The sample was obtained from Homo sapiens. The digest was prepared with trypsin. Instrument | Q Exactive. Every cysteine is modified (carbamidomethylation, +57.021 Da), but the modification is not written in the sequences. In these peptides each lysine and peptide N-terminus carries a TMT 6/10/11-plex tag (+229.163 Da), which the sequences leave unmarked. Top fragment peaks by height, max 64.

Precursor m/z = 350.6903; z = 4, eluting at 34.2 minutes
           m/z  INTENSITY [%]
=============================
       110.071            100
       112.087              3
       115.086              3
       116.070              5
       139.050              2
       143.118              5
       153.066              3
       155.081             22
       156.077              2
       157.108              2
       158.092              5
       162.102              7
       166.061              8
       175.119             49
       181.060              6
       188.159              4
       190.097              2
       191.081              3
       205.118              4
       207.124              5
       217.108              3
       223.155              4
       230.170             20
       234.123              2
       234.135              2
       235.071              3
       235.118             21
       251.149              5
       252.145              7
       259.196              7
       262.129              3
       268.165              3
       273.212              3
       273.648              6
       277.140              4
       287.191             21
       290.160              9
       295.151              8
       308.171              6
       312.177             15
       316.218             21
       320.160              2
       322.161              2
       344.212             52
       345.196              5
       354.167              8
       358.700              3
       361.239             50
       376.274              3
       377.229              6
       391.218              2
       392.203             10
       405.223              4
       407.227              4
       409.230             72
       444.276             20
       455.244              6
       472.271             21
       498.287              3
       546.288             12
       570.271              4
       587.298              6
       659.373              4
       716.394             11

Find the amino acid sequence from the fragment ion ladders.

The precursor at m/z 350.6903 with charge 4+ has a neutral mass of 1398.732 Da.

y series read C-terminus first; origin at water plus a proton (19.018):
y1 175.119: +156.101 = R
y2 312.177: +137.058 = H
y3 409.230: +97.053 = P
y4 546.288: +137.058 = H
y5 659.373: +113.085 = L/I
y6 716.394: +57.021 = G
Intact peptide (MH+) less the final y ion: 683.35 = an unread stretch

b series read N-terminus first; origin at a proton (1.007):
b1 287.191: +286.184 = G with the terminal +229.16
b2 344.212: +57.021 = G
b3 472.271: +128.059 = Q
b4 587.298: +115.027 = D

Between the cleavages of b 587.298 and y 716.394, by the precursor mass: 97.05 = P

The spectrum matches GGQDPGLHPHR, whose calculated mass is 1398.732 Da. Note that the steps do not separate L from I.

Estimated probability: 0.99
Fragment annotation:
mz,ion
110.07,imm(H)
409.23,y3
344.21,b2
175.12,y1
155.08,int PG
287.19,b1
316.22,a2
472.27,b3
235.12,int HP
444.28,a3
230.17,intact tag
312.18,y2
546.29,y4
716.39,y6
392.20,y3-NH3
295.15,y2-NH3
259.20,a1
587.30,b4
308.17,int GLH
455.24,b3-NH3
273.65,y4(2+)
158.09,y1-NH3
251.15,int LH
207.12,int HP-CO
223.16,int LH-CO
205.12,y3(2+)
570.27,b4-NH3
405.22,int PGLH
407.23,y7(2+)
659.37,y5
268.17,int PGL
112.09,imm(R-NH3)
358.70,y6(2+)
391.22,y3-H2O
157.11,y1-H2O